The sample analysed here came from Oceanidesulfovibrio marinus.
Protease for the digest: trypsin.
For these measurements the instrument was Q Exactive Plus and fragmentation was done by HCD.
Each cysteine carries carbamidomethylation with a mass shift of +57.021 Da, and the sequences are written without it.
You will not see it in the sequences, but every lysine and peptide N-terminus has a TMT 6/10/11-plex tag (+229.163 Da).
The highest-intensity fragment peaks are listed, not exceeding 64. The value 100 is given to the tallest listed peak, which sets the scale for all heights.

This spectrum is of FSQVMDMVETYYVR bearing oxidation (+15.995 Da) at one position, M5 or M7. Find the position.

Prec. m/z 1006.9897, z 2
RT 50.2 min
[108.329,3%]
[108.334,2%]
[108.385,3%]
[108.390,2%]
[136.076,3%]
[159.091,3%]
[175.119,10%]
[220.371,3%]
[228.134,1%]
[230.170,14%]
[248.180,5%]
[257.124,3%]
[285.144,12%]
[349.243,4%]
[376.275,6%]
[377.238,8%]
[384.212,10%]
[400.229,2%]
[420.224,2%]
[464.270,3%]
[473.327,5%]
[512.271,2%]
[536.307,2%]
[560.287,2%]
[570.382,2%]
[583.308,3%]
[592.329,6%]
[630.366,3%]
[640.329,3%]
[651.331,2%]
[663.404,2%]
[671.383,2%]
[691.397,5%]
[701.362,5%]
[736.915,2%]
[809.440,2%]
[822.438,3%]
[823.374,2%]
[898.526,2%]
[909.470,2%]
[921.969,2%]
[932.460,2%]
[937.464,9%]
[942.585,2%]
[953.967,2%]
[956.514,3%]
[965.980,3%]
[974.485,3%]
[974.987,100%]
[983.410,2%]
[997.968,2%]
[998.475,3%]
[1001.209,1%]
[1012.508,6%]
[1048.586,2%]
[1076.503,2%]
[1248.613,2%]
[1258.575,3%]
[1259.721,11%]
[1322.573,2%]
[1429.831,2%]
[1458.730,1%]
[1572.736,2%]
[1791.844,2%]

The ions b5 at 822.438, b6 at 937.464 and y8 at 1076.503 fit M7 and not M5. site: M7 | peptide: FSQVMDM(+15.99)VETYYVR.

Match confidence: high
Peak annotations: imm. Y at 136.076, y1 at 175.119, tag ion at 230.170, a1 at 349.243, b1 at 377.238, y3-NH3 at 420.224, b2 at 464.270, b3 at 592.329, a4 at 663.404, b4 at 691.397, y5 at 701.362, b5 at 822.438, a6 at 909.470, b6 at 937.464, parent-CH4SO^2+ at 974.987, parent-NH3^2+ at 998.475, y8-CH4SO at 1012.508, y8 at 1076.503, b9-CH4SO at 1248.613, y10-CH4SO at 1258.575, y10 at 1322.573, y13-CH4SO at 1572.736